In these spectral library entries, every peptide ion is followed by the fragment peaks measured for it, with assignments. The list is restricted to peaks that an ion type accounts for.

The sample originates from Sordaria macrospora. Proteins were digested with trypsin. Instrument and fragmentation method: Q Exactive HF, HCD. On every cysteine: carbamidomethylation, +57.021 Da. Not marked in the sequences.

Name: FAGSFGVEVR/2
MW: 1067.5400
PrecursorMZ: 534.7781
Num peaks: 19
84.045 3 imm. E-H2O
102.056 2 imm. E
120.081 100 imm. F
175.119 11 y1
191.118 30 a2
207.114 3 int SF-CO
219.113 14 b2
229.119 2 int VE
235.108 2 int SF
274.188 11 y2
276.134 2 b3
403.230 2 y3
502.302 2 y4
559.322 14 y5
706.386 10 y6
793.412 4 y7
832.441 2 y8-H2O
850.442 21 y8
921.476 7 y9
Assignment confidence: 99%

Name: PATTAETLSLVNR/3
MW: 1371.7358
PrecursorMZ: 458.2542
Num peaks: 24
102.056 5 imm. E
141.102 6 a2
169.097 16 b2
173.129 31 int LS-CO
175.120 21 y1
185.093 5 int TT-H2O
201.124 6 int LS
203.104 12 int TT
252.134 15 b3-H2O
270.145 13 b3
272.136 11 y2-NH3
289.161 11 y2
353.184 13 b4-H2O
371.199 5 b4
388.230 49 y3
424.219 6 b5-H2O
442.229 13 b5
501.314 28 y4
570.339 4 y5-H2O
571.276 14 b6
588.348 100 y5
654.310 21 b7-H2O
672.327 5 b7
701.433 12 y6
Assignment confidence: 99%

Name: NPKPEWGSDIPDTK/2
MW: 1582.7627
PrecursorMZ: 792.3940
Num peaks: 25
129.103 87 y1-H2O
130.087 6 y1-NH3
147.114 17 y1
184.108 31 a2
195.076 30 b2-NH3
212.104 19 b2
213.087 8 int PD
226.156 65 int PK
230.151 13 y2-H2O
248.161 87 y2
314.135 16 int PDT
322.189 15 b3-H2O
323.171 31 b3-NH3
340.198 22 b3
363.188 5 y3
442.230 16 y4-H2O
460.241 100 y4
573.324 36 y5
672.267 41 int PEWGSD
832.401 15 y8
1011.451 8 b9
1018.488 12 y9
1124.535 16 b10
1226.570 6 y11-H2O
1244.579 99 y11
Assignment confidence: 99%

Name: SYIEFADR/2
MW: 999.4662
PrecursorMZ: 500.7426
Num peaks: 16
86.097 79 imm. L/I
120.081 8 imm. F
136.076 18 imm. Y
158.093 2 y1-NH3
175.120 27 y1
215.139 6 int IE-CO
223.108 100 a2
243.135 7 int IE
251.103 29 b2
273.121 7 y2-NH3
344.158 2 y3-NH3
361.184 6 y3
508.251 27 y4
619.286 7 y5-H2O
637.296 32 y5
750.380 22 y6
Assignment confidence: 99%